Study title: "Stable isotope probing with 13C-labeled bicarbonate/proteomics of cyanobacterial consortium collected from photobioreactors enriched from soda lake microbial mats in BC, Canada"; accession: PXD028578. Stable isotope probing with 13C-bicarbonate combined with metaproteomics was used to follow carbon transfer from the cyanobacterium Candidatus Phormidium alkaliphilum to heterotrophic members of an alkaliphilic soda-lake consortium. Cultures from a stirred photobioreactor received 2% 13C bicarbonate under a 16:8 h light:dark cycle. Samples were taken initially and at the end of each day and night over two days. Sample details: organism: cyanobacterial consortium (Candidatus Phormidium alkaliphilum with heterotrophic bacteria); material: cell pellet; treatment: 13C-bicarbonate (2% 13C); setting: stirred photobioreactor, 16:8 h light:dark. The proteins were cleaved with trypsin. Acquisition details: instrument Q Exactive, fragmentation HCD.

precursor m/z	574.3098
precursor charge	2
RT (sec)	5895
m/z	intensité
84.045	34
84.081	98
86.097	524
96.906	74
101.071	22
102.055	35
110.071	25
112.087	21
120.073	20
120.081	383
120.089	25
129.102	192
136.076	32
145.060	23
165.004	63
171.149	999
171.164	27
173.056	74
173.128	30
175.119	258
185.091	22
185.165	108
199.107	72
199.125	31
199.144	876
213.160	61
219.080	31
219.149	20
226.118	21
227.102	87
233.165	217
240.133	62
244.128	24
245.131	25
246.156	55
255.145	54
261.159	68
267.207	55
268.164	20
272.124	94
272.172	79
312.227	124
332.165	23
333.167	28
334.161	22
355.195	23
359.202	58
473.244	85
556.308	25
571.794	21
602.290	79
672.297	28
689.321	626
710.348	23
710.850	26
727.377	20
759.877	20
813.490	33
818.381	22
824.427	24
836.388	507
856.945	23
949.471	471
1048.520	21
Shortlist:
#1 VVLFSENSPR [99%]
Modifications: none | Calculated mass: 1146.6033 Da | Intensity explained: 78% | Backbone bonds with an ion: 8 of 9 | Residues whose order the peaks leave open: none
Matched peaks:
84.045,imm E-H2O
86.097,imm L/I
102.055,imm E
112.087,imm R-NH3
120.081,imm F
171.149,a2
175.119,y1
185.091,internal-SP
185.165,internal-VL-CO
199.144,b2
213.160,internal-VL
233.165,internal-LF-CO
255.145,y2-NH3
261.159,internal-LF
272.172,y2
312.227,b3
359.202,y3
473.244,y4
602.290,y5
672.297,y6-NH3
689.321,y6
818.381,y7-H2O
836.388,y7
949.471,y8